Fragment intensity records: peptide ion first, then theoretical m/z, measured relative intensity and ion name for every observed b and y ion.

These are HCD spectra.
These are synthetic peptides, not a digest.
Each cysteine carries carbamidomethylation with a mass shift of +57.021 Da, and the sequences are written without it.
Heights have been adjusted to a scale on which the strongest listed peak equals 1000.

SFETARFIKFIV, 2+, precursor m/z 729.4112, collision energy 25
mz 231.17, h 110, ann y2
mz 235.11, h 130, ann b2
mz 364.15, h 50, ann b3
mz 378.24, h 80, ann y3
mz 465.20, h 20, ann b4
mz 476.75, h 10, ann b8²⁺
mz 506.33, h 120, ann y4
mz 540.80, h 60, ann b9²⁺
mz 547.84, h 20, ann y9²⁺
mz 612.36, h 30, ann y10²⁺
mz 614.33, h 1000, ann b10²⁺
mz 619.42, h 10, ann y5
mz 670.87, h 910, ann b11²⁺
mz 685.90, h 20, ann y11²⁺
mz 692.34, h 40, ann b6
mz 839.40, h 40, ann b7
mz 952.49, h 420, ann b8
mz 1080.58, h 310, ann b9
mz 1094.67, h 30, ann y9
mz 1223.71, h 20, ann y10
mz 1227.65, h 80, ann b10

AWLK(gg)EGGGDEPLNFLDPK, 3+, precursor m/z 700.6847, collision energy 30
mz 147.11, h 50, ann y1
mz 244.17, h 1000, ann y2
mz 258.12, h 700, ann b2
mz 359.19, h 100, ann y3
mz 371.21, h 70, ann b3
mz 472.27, h 260, ann y8²⁺
mz 579.26, h 10, ann b10²⁺
mz 613.35, h 50, ann b4
mz 619.34, h 100, ann y5
mz 627.79, h 20, ann b11²⁺
mz 684.33, h 10, ann b12²⁺
mz 733.39, h 220, ann y6
mz 742.39, h 40, ann b5
mz 744.35, h 10, ann y14²⁺
mz 799.41, h 20, ann b6
mz 846.47, h 90, ann y7
mz 856.43, h 40, ann b7
mz 865.42, h 110, ann y15²⁺
mz 913.45, h 30, ann b8
mz 921.97, h 130, ann y16²⁺
mz 943.52, h 380, ann y8
mz 1028.48, h 50, ann b9
mz 1072.57, h 30, ann y9
mz 1157.52, h 90, ann b10
mz 1301.64, h 10, ann y12
mz 1358.66, h 50, ann y13
mz 1367.66, h 10, ann b12
mz 1487.70, h 50, ann y14

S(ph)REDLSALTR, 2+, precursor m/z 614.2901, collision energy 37
mz 175.12, h 810, ann y1
mz 276.17, h 150, ann y2
mz 389.25, h 120, ann y3
mz 460.29, h 190, ann y4
mz 530.79, h 970, ann y9²⁺
mz 547.32, h 530, ann y5
mz 660.40, h 1000, ann y6
mz 775.43, h 510, ann y7
mz 904.47, h 560, ann y8